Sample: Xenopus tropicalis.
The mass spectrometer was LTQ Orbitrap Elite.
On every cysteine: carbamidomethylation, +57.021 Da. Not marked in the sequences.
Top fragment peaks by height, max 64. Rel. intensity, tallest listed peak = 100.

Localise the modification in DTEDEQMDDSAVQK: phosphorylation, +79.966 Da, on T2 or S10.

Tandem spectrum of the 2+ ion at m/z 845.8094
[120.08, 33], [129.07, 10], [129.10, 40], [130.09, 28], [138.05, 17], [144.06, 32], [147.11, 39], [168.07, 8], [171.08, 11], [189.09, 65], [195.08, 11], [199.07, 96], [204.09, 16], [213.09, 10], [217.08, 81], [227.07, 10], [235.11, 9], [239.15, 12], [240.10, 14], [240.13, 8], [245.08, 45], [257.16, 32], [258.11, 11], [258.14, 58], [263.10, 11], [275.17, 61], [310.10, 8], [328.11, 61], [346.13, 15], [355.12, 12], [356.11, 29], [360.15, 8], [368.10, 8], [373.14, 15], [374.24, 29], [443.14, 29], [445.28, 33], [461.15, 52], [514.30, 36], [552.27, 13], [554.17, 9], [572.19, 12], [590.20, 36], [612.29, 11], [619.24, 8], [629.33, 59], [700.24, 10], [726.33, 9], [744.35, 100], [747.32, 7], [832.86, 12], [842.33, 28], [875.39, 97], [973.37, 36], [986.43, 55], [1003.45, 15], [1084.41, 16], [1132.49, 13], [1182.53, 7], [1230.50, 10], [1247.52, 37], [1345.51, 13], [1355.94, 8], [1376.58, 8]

The residue carrying it is S10: DTEDEQMDDS[Phospho]AVQK. The assignment to S10 agrees with b2 at 217.08, b4 at 461.15 and b5 at 590.20, while the assignment to T2 does not.

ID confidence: 99%
Annotation: 129.10 -> y1-H2O, 130.09 -> y1-NH3, 147.11 -> y1, 189.09 -> a2, 199.07 -> b2-H2O, 217.08 -> b2, 227.07 -> int. ED-H2O, 240.10 -> int. EQ-H2O, 245.08 -> int. ED, 257.16 -> y2-H2O, 258.11 -> int. EQ, 258.14 -> y2-NH3, 275.17 -> y2, 328.11 -> b3-H2O, 346.13 -> b3, 355.12 -> int. DEQ-H2O, 373.14 -> int. DEQ, 374.24 -> y3, 443.14 -> b4-H2O, 445.28 -> y4, 461.15 -> b4, 514.30 -> y5-H3PO4, 572.19 -> b5-H2O, 590.20 -> b5, 612.29 -> y5, 629.33 -> y6-H3PO4, 700.24 -> b6-H2O, 744.35 -> y7-H3PO4, 842.33 -> y7, 875.39 -> y8-H3PO4, 973.37 -> y8, 1003.45 -> y9-H3PO4, 1084.41 -> y9-NH3, 1132.49 -> y10-H3PO4, 1230.50 -> y10, 1247.52 -> y11-H3PO4, 1345.51 -> y11, 1376.58 -> y12-H3PO4